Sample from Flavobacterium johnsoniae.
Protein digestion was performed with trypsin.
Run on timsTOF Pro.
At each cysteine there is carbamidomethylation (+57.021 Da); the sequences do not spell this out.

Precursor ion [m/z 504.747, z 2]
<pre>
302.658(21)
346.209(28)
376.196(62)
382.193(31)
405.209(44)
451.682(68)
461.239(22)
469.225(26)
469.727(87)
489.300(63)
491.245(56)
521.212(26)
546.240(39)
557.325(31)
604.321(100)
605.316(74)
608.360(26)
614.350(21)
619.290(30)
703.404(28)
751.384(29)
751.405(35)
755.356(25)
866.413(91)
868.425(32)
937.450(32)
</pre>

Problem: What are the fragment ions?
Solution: 489.300 y3 +WKR; 604.321 y4 +D; 302.658 y4^2; 751.384 y5 +F; 376.196 y5^2; 866.413 y6 +D; 937.450 y7 +A; 469.225 y7^2

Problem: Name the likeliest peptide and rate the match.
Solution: AADFDWKR, probability 0.99

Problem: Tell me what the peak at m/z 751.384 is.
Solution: The identity of the m/z 751.384 peak is y5: the last 5 residues (FDWKR), charge 1+.